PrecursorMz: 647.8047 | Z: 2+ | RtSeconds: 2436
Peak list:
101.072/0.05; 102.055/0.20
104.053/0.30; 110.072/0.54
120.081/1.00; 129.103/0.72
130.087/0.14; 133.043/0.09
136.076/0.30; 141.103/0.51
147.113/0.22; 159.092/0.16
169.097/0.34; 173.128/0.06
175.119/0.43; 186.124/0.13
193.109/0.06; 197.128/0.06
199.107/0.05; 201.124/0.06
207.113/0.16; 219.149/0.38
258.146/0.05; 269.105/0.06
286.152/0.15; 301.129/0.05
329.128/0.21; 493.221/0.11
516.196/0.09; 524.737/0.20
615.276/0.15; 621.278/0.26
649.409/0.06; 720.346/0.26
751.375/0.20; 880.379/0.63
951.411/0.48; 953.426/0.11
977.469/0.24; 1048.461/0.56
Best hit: VFPAC(+57.02)VQC(+57.02)GTR (very high, 99%)
PTMs: carbamidomethylation on C5 and carbamidomethylation on C8
Chemical formula: C54H87N17O16S2
Monoisotopic mass: 1293.5958 Da
Precursor mass error: -0.7 ppm
Matched intensity: 56%
Bonds covered: 7 of 10
Observed mass: 1293.595 Da
Order not shown by the fragments: V1-F2, C8-T10
Assigned peaks: 101.07 = immonium Q, 120.08 = immonium F, 133.04 = immonium C(cam), 141.10 = internal-PA-CO, 169.10 = internal-PA, 175.12 = y1, 219.15 = a2, 329.13 = internal-PAC(+57.02), 493.22 = y4, 524.74 = y9++, 621.28 = y5, 720.35 = y6, 880.38 = y7, 951.41 = y8, 1048.46 = y9

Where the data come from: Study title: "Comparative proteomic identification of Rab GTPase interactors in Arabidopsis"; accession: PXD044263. Sample origin: Arabidopsis thaliana. Sample conditions: strain: Col-0; material: roots; treatment: naphthyl acetic acid; dose: 5 µM; time: 3 days after treatment (17 days growth); medium: 0.3x Murashige and Skoog, 1% sucrose, liquid; extract: anti-GFP co-immunoprecipitation of crosslinked microsomes. Proteolytic enzyme: trypsin. MS used: Q Exactive.